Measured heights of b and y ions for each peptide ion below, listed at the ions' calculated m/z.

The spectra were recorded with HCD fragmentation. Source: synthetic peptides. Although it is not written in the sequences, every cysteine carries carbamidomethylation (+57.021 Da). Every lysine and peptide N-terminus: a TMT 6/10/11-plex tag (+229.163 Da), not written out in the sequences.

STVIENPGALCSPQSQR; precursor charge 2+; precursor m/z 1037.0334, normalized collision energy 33
175.119,20.0 = y1
317.202,33.3 = b1
390.210,6.7 = y3
418.250,53.3 = b2
517.318,100.0 = b3
615.321,26.7 = y5
630.402,66.7 = b4
702.353,20.0 = y6
759.445,80.0 = b5
862.384,20.0 = y7
873.488,80.0 = b6
975.468,13.3 = y8
1098.599,13.3 = b9
1103.526,6.7 = y10
1200.579,60.0 = y11
1314.622,26.7 = y12
1443.665,13.3 = y13
1556.749,6.7 = y14

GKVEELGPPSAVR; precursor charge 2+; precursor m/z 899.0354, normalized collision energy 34
175.119,100.0 = y1
586.358,50.0 = b7²⁺
626.362,50.0 = y6
634.884,25.0 = b8²⁺
644.450,25.0 = b2
683.383,50.0 = y7
726.927,25.0 = b10²⁺
762.445,25.0 = b11²⁺
796.468,75.0 = y8
811.980,50.0 = b12²⁺
872.561,25.0 = b4
925.510,50.0 = y9
1001.603,50.0 = b5
1114.687,25.0 = b6
1171.709,25.0 = b7

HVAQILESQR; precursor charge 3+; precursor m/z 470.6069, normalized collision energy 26
175.119,4.0 = y1
184.118,1.0 = b1²⁺
233.652,11.0 = b2²⁺
269.171,16.0 = b3²⁺
303.178,2.0 = y2
316.672,7.0 = y5²⁺
333.200,100.0 = b4²⁺
367.229,31.0 = b1
373.214,2.0 = y6²⁺
389.742,26.0 = b5²⁺
390.210,19.0 = y3
437.243,2.0 = y7²⁺
446.284,3.0 = b6²⁺
466.298,17.0 = b2
510.806,2.0 = b7²⁺
519.252,56.0 = y4
537.335,36.0 = b3
632.336,68.0 = y5
665.393,38.0 = b4
745.420,27.0 = y6
778.477,10.0 = b5
873.479,8.0 = y7
944.516,1.0 = y8

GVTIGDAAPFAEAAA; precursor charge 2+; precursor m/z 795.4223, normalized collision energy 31
161.092,1.0 = y2
232.129,1.0 = y3
386.260,2.0 = b2
487.308,2.0 = b3
600.392,4.0 = b4
657.413,1.0 = b5
676.330,4.0 = y7
772.440,10.0 = b6
843.477,17.0 = b7
914.514,100.0 = b8
1158.636,5.0 = b10
1229.673,3.0 = b11
1358.715,2.0 = b12

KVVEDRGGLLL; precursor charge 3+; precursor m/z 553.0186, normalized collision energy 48
132.102,23.0 = y1
245.186,20.0 = y2
294.218,32.0 = b1²⁺
343.752,27.0 = b2²⁺
358.270,3.0 = y3
393.286,30.0 = b3²⁺
415.292,3.0 = y4
457.807,33.0 = b4²⁺
515.321,100.0 = b5²⁺
587.428,12.0 = b1
628.414,42.0 = y6
650.393,4.0 = b8²⁺
686.497,4.0 = b2
743.441,22.0 = y7
785.565,3.0 = b3
872.484,14.0 = y8
971.552,13.0 = y9
1029.635,5.0 = b5
1070.620,12.0 = y10

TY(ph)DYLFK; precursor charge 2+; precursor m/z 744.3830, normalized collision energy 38
331.218,33.0 = b1
376.276,99.0 = y1
523.344,73.0 = y2
574.248,10.0 = b2
636.428,30.0 = y3
689.274,100.0 = b3
799.492,50.0 = y4
852.338,31.0 = b4
914.518,8.0 = y5
965.422,26.0 = b5
1112.490,14.0 = b6
1157.548,4.0 = y6

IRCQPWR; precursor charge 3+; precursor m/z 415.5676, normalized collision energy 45
175.119,100.0 = y1
229.629,2.0 = y3²⁺
250.181,16.0 = b2²⁺
330.197,10.0 = b3²⁺
343.254,33.0 = b1
361.198,19.0 = y2
394.226,12.0 = b4²⁺
442.752,2.0 = b5²⁺
458.251,32.0 = y3
499.355,9.0 = b2
586.310,3.0 = y4
659.386,10.0 = b3
746.340,10.0 = y5
787.445,1.0 = b4